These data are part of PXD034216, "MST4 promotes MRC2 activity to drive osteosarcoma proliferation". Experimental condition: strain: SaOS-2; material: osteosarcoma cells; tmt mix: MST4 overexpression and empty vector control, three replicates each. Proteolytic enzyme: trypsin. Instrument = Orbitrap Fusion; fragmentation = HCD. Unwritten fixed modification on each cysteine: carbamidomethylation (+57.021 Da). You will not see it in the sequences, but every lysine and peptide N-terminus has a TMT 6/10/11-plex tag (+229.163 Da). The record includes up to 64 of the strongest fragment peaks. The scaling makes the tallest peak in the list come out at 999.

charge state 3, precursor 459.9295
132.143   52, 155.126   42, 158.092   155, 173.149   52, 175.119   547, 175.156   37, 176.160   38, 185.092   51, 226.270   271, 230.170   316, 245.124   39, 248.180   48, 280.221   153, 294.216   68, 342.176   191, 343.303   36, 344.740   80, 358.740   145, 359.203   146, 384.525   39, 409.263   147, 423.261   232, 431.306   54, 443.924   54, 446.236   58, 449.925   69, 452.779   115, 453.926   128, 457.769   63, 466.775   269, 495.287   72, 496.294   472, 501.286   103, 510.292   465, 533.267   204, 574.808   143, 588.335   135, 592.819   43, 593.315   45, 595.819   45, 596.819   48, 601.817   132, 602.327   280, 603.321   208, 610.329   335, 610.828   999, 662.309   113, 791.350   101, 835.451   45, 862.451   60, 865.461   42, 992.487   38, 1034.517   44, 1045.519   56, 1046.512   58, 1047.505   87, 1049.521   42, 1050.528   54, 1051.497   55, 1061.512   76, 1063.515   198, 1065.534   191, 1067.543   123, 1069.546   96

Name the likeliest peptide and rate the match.
KEESSPSR (prob. 99%)

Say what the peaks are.
y1-NH3 = 158.092, y1 = 175.119, cleaved tag = 230.170, y2-NH3 = 245.124, b1²⁺ = 294.216, y3-NH3 = 342.176, b2²⁺ = 358.740, y3 = 359.203, b3²⁺ = 423.261, y4 = 446.236, parent-H2O³⁺ = 453.926, b4-H2O²⁺ = 457.769, b4²⁺ = 466.775, b5-H2O²⁺ = 501.286, b5²⁺ = 510.292, y5 = 533.267, b7²⁺ = 602.327, y6 = 662.309, y7 = 791.350